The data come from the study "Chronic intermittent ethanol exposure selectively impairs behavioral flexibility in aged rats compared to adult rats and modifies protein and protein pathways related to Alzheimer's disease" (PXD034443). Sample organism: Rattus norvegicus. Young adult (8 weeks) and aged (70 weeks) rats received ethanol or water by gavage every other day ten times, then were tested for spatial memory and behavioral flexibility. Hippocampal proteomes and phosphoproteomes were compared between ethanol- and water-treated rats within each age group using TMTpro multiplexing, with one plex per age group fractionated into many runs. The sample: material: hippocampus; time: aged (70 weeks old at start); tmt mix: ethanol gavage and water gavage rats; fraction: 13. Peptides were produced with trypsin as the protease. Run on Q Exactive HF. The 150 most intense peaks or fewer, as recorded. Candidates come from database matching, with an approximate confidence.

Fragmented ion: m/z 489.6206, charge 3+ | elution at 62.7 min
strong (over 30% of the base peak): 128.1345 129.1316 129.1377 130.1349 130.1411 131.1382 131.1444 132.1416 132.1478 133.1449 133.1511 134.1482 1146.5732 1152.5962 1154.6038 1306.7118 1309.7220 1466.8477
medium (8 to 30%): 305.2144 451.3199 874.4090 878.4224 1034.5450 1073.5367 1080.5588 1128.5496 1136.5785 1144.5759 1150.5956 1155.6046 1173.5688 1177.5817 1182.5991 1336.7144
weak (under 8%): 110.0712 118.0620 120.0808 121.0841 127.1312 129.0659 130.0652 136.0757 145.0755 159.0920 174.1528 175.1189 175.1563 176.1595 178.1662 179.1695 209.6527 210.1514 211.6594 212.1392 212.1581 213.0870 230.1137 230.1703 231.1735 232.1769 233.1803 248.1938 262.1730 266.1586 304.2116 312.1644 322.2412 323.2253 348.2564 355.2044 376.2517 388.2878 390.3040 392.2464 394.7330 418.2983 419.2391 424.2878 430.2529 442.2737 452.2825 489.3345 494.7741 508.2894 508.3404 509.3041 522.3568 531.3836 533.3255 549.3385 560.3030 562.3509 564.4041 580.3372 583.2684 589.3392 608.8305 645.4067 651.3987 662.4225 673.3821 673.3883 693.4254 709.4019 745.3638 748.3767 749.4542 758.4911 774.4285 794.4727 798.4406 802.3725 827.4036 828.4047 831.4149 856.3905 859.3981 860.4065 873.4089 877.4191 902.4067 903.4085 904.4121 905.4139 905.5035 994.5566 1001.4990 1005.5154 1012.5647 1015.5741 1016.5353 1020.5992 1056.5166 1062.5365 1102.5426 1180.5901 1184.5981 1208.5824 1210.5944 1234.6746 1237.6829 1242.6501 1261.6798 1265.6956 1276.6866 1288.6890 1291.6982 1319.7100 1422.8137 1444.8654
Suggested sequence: (tmtpro)-FGALTAEK(tmtpro) and a sodium ion in place of a proton (+21.982 Da), position not fixed by the fragments (prob. 40%)
Interpreted peaks: imm(F) at 120.0808 | imm(F) 13C at 121.0841 | reporter at 127.1312 | reporter at 128.1345 | reporter at 129.1316 | reporter at 129.1377 | reporter at 130.1349 | reporter at 130.1411 | reporter at 131.1382 | reporter at 131.1444 | reporter at 132.1416 | reporter at 132.1478 | reporter at 133.1449 | reporter at 133.1511 | reporter at 134.1482 | tag ion at 305.2144 | a1 at 424.2878 | y1 at 451.3199 | b1 at 452.2825 | y7^2 at 508.2894 | b2 at 509.3041 | b3 at 580.3372 | y3 at 673.3883 | b4 at 693.4254 | y4 at 774.4285 | b5 at 794.4727 | y7 at 1015.5741 | b7 at 1016.5353 | precursor at 1466.8477